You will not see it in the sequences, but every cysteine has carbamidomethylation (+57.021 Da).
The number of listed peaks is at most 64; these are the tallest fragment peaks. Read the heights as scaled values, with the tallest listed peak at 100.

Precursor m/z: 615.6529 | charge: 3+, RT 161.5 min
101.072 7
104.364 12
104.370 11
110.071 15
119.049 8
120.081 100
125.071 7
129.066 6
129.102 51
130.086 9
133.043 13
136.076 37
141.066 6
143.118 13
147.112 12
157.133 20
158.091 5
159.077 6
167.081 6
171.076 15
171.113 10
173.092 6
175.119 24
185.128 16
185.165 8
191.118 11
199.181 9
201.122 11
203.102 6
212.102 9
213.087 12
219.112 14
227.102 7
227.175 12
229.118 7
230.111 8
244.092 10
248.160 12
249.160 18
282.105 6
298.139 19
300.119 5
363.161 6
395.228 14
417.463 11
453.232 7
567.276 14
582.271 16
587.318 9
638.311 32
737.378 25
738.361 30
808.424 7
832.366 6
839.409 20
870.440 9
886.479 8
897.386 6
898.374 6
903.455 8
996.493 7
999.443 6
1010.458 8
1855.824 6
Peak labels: y1 147.11, y2 248.16, y3 395.23, y5 567.28, y6 638.31, y7 737.38, y8 808.42, y10 996.49, y1-H2O 129.10, y1-NH3 130.09, a2 249.16, int(AGD) 244.09, int(PEA) 298.14, imm F 120.08, imm Y 136.08
Match: YLKPEAFSTAVAGDFTK
Confidence: confident
Modifications: none
Formula: C86H129N19O26
Cleavages seen: 8 of 16
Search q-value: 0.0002
Source protein: Peptidase, M16 family (L490_3720, A0ABR4RMK5)
Position in protein: 896-912

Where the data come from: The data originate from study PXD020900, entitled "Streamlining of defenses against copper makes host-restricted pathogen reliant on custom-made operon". The specimen is from Bordetella bronchiseptica. Sample details: material: cells; medium: Stainer-Scholte medium. Proteins were proteolysed with trypsin. The mass spectrometer was Q Exactive.